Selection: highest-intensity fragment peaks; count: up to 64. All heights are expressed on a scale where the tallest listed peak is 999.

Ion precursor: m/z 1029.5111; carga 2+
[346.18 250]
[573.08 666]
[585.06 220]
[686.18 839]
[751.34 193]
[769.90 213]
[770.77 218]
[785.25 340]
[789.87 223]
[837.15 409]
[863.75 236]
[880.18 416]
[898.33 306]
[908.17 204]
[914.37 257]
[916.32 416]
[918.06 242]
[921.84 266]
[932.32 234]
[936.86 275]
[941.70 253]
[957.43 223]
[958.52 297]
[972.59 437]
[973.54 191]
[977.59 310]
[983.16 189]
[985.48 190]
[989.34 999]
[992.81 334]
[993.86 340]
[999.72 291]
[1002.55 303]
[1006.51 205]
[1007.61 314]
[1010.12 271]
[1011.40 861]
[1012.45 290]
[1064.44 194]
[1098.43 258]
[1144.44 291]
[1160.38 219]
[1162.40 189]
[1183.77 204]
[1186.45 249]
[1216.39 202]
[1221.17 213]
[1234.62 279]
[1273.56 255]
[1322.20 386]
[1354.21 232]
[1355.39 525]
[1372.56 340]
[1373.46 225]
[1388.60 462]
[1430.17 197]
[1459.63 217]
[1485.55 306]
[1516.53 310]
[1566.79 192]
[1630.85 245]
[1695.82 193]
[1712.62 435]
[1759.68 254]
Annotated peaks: 686.18 [y7], 573.08 [y6], 1355.39 [b13-NH3], 1388.60 [y13], 972.59 [y19(2+)], 1712.62 [b16], 880.18 [y17(2+)], 916.32 [y9], 785.25 [y8 or b8], 1372.56 [b13], 1516.53 [y15], 1485.55 [b14], 898.33 [y9-H2O], 1144.44 [y11], 936.86 [y18(2+)], 1010.12 [b10-NH3], 914.37 [b9], 1273.56 [y12], 1759.68 [y17], 346.18 [y4], 1630.85 [y16], 1373.46 [b13 13C], 1459.63 [y14]
Proposed peptides:
* NAIENGADEIDMVINIGAAK	high
PTMs: none
Elemental formula: C86H144N24O32S
Monoisotopic mass: 2057.0099 Da
Mass error: -1.1 ppm
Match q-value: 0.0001
Measured neutral mass: 2057.008 Da
Stretches of unproven order: I10-D11, M12-V13, N15-I16, G17-K20

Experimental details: The digestion used trypsin. Tandem mass spectra were obtained on Orbitrap Fusion Lumos by means of CID fragmentation. The fragment scans are low resolution (about ±0.5 m/z).